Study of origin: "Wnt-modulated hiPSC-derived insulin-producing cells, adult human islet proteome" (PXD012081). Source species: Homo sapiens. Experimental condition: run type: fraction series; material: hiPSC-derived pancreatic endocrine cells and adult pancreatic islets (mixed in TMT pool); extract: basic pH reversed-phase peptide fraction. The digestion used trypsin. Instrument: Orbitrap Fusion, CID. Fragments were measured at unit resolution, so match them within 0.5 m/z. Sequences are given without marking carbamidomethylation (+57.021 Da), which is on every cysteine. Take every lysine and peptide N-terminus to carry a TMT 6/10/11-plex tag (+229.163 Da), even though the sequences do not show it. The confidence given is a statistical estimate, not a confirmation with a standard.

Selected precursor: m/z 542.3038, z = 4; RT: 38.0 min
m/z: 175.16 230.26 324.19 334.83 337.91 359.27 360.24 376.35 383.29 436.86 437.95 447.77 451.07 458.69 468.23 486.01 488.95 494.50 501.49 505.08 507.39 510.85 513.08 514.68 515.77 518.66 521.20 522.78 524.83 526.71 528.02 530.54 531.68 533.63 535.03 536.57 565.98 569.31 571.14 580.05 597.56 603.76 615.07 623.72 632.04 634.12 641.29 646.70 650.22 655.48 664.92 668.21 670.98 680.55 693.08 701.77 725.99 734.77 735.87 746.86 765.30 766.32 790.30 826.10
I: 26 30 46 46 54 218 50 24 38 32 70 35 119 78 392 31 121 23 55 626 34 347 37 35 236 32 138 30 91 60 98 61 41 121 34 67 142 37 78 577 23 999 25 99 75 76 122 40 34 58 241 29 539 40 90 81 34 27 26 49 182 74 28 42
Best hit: KSPEEESRPPPDLAR, 0.99
Modifications: only the fixed ones; Theoretical neutral mass: 2165.1846 Da; Explained intensity: 44%; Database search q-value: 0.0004; From protein: RNA polymerase II-associated protein 1 (RPAP1, Q9BWH6); Location: 518-532; Organism: Homo sapiens
Peak assignments: 175.16 (y1), 359.27 (y3), 360.24 (y3 M+1), 383.29 (y7++), 451.07 (b4++), 468.23 (b8+++), 505.08 (y9++), 515.77 (b5++), 569.31 (y10++), 571.14 (y5), 580.05 (b6++), 623.72 (b7++), 641.29 (b13+++), 650.22 (y6-H2O), 664.92 (b14+++), 668.21 (y6), 701.77 (b8++), 746.86 (y13++), 765.30 (y7), 766.32 (y7 M+1)